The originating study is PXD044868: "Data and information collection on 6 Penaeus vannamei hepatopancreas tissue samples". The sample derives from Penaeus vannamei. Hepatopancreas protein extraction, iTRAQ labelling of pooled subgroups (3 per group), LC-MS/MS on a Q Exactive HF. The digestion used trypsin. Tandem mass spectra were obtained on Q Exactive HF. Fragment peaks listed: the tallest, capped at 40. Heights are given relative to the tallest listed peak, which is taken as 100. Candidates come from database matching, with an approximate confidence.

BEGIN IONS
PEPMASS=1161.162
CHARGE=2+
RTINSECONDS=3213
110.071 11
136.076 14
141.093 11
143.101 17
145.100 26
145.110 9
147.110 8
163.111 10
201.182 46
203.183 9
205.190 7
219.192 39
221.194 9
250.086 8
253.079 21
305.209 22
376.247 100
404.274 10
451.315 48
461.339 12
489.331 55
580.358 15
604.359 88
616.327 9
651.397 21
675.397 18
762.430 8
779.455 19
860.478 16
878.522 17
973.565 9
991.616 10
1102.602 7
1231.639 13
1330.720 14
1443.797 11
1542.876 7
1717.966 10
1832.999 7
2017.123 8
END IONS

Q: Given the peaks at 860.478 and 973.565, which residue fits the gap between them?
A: Here the gap is 113.087, a match for leucine or isoleucine (L/I) with its residue mass of 113.084.

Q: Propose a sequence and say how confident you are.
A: [iTRAQ8plex]-AIN[Deamidated]AGQIEEVIVQAEK[iTRAQ8plex]
Confidence: 0.99

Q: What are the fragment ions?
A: [(451.315, "y1"), (580.358, "y2"), (651.397, "y3"), (779.455, "y4"), (878.522, "y5"), (991.616, "y6"), (1717.966, "y13"), (1832.999, "y14"), (376.247, "b1"), (489.331, "b2"), (604.359, "b3"), (675.397, "b4"), (860.478, "b6"), (973.565, "b7"), (1102.602, "b8"), (1231.639, "b9"), (1330.720, "b10"), (1443.797, "b11"), (1542.876, "b12"), (762.430, "y4-NH3"), (461.339, "a2")]